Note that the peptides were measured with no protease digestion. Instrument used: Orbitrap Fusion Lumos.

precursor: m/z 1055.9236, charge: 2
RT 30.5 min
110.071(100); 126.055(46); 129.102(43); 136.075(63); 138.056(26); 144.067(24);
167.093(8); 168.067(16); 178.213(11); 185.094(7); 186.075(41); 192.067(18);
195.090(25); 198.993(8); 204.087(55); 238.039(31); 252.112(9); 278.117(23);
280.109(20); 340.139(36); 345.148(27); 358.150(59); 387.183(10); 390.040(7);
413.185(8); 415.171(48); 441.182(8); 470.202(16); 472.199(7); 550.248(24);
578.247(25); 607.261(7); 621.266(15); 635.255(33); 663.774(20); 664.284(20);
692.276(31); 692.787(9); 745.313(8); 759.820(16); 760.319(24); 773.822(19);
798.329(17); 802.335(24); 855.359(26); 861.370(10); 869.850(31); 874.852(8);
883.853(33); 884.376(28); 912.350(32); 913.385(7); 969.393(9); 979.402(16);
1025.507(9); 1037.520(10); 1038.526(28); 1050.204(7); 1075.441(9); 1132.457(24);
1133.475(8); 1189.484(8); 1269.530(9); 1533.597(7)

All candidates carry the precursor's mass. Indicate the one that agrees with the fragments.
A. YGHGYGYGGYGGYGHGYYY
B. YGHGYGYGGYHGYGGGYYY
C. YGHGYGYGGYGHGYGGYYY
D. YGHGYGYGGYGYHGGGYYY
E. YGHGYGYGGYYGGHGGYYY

C fits best.

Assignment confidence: 0.99
Peaks accounted for:
110.071: immonium H
136.075: immonium Y
167.093: int(GH-CO)
195.090: int(GH)
252.112: int(GHG)
278.117: int(GYG)
340.139: b3-H2O+
345.148: y2+
358.150: b3+
387.183: a4+
415.171: b4+
441.182: int(GYGY)
550.248: a5+
578.247: b5+
635.255: b6+
663.774: b13++
745.313: b14++
773.822: b15++
798.329: b7+
802.335: b16++
855.359: b8+
874.852: b17-H2O++
883.853: b17++
884.376: a9+
912.350: b9+
979.402: y8+
1075.441: b10+
1132.457: b11+
1269.530: b12+
1533.597: y14+